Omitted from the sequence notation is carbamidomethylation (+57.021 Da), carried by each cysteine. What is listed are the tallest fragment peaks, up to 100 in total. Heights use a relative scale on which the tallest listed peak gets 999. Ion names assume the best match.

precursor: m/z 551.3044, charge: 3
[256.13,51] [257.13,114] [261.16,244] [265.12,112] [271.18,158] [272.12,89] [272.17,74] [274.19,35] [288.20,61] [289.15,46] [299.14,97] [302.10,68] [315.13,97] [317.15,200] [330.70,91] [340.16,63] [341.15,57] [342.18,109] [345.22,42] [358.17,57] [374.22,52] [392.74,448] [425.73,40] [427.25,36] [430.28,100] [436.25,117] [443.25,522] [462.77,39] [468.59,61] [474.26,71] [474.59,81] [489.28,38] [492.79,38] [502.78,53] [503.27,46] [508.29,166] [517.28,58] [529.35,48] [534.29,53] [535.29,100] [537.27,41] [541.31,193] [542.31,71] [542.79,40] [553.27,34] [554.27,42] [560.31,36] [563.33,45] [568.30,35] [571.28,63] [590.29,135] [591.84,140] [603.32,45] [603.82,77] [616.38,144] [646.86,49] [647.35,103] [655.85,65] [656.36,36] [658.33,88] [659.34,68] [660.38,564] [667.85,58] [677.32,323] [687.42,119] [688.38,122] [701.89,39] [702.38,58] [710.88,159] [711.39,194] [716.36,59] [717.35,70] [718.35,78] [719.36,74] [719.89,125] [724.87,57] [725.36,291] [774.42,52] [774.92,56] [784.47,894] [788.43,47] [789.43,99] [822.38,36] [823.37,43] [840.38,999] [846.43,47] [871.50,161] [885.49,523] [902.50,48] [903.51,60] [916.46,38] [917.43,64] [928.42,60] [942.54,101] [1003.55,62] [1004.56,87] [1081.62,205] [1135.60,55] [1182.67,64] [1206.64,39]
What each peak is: 272.17 -> y2 | 330.70 -> y5^2 | 340.16 -> internal QQT-18 | 342.18 -> b3 | 358.17 -> internal QQT | 443.25 -> y7^2 | 492.79 -> y8^2 | 541.31 -> y9^2 | 553.27 -> b5-18 | 563.33 -> y4 | 571.28 -> b5 | 591.84 -> y10^2 | 646.86 -> y11-18^2 | 647.35 -> y11-17^2 | 660.38 -> y5 | 710.88 -> y12-18^2 | 711.39 -> y12-17^2 | 719.89 -> y12^2 | 885.49 -> y7 | 1081.62 -> y9 | 1182.67 -> y10
Peptide call: NVQQTPVPQPYKPR (0.99)
Modifications: none | Mass error: +4.3 ppm | Bonds covered: 9 of 13 | Source protein: Fused isobutyryl-CoA mutase (icmF, Q1DA41) | Residues: 3-16 | Residues whose order the peaks leave open: N1-V2, P8-Q9, Y11-K12, P13-R14

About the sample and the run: Organism(s): Myxococcus xanthus DK 1622. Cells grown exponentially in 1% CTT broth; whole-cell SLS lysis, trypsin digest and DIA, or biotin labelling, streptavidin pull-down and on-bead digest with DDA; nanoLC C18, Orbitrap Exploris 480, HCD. Recorded for this sample: strain: DK1622 background; material: cells. The proteins had been digested by trypsin. The measurements used Orbitrap Exploris 480 as the mass spectrometer and HCD for fragmentation.